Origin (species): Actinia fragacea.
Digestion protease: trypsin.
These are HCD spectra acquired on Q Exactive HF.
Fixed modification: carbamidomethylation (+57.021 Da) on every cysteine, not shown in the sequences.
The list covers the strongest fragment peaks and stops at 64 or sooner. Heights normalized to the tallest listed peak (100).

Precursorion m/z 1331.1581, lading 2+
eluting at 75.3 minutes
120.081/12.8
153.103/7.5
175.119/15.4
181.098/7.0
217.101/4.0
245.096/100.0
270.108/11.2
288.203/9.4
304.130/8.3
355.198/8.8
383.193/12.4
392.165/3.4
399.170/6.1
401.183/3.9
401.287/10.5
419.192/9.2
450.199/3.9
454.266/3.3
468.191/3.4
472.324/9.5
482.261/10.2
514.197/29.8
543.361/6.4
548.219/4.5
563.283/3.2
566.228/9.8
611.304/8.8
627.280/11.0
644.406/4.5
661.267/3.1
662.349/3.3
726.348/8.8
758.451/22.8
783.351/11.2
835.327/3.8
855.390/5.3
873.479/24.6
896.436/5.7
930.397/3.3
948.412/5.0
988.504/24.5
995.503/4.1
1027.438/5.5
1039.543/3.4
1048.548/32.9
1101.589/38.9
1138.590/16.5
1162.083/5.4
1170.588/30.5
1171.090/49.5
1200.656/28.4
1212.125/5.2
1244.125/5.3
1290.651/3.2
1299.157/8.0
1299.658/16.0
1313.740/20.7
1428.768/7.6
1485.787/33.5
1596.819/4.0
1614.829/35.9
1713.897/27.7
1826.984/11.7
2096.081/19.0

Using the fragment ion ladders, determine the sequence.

The precursor at m/z 1331.1581 with charge 2+ has a neutral mass of 2660.302 Da.

y-ion ladder, read starting at the C-terminus, from H2O plus a proton (19.018):
y1 175.119: +156.101 = R
y2 288.203: +113.084 = L/I
y3 401.287: +113.084 = L/I
y4 472.324: +71.037 = A
y5 543.361: +71.037 = A
y6 644.406: +101.045 = T
y7 758.451: +114.045 = N
y8 873.479: +115.028 = D
y9 988.504: +115.025 = D
y10 1101.589: +113.085 = L/I
y11 1200.656: +99.067 = V
y12 1313.740: +113.084 = L/I
y13 1428.768: +115.028 = D
y14 1485.787: +57.019 = G
y15 1614.829: +129.042 = E
y16 1713.897: +99.068 = V
y17 1826.984: +113.087 = L/I
y ion 2096.081: +269.097 = a gap that this step does not resolve
Taking the last y ion from MH+ leaves 565.23 = a gap that this step does not resolve

b ions: N-terminus first, starting mass one proton (1.007):
b ion 419.192: +418.185 = a gap that this step does not resolve
b ion 566.228: +147.036 = M(+15.99)
b ion 835.327: +269.099 = a gap that this step does not resolve
b ion 948.412: +113.085 = L/I

So far the sequence reads [418.185 Da]M(ox)[269.099 Da]LVEGDLVLDDNTAALLR, with masses in place of the unread parts. Mass does not tell L from I, so L stands for either.

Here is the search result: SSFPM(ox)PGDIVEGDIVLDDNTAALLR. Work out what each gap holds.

SSFP accounts for the 418.185 gap (calc. 418.185).
PGD accounts for the 269.099 gap (calc. 269.101).
The whole peptide comes to 2660.300 Da, against 2660.302 measured.

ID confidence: 0.99
Peak annotations: immonium F 120.081; y1 175.119; internal-PM(ox)-CO 217.101; internal-PM(ox) 245.096; internal-PGD 270.108; y2 288.203; b3-H2O 304.130; internal-PGDI 383.193; internal-FPM(ox) 392.165; internal-PM(ox)PG 399.170; b4-H2O 401.183; y3 401.287; b4 419.192; y4 472.324; internal-PGDIV 482.261; internal-PM(ox)PGD 514.197; y5 543.361; b5-H2O 548.219; b5 566.228; internal-PGDIVE 611.304; internal-PM(ox)PGDI 627.280; y6 644.406; y7 758.451; b8 835.327; y8 873.479; b9-H2O 930.397; b9 948.412; y9 988.504; y20-H2O++ 1039.543; y20++ 1048.548; y10 1101.589; y22-CH4SO++ 1138.590; y22-NH3++ 1162.083; y22++ 1170.588; y22++ 13C 1171.090; y11 1200.656; y23-CH4SO++ 1212.125; y23++ 1244.125; precursor-CH4SO++ 1299.157; precursor-CH4SO++ 13C 1299.658; y12 1313.740; y13 1428.768; y14 1485.787; y15-H2O 1596.819; y15 1614.829; y16 1713.897; y17 1826.984; y20 2096.081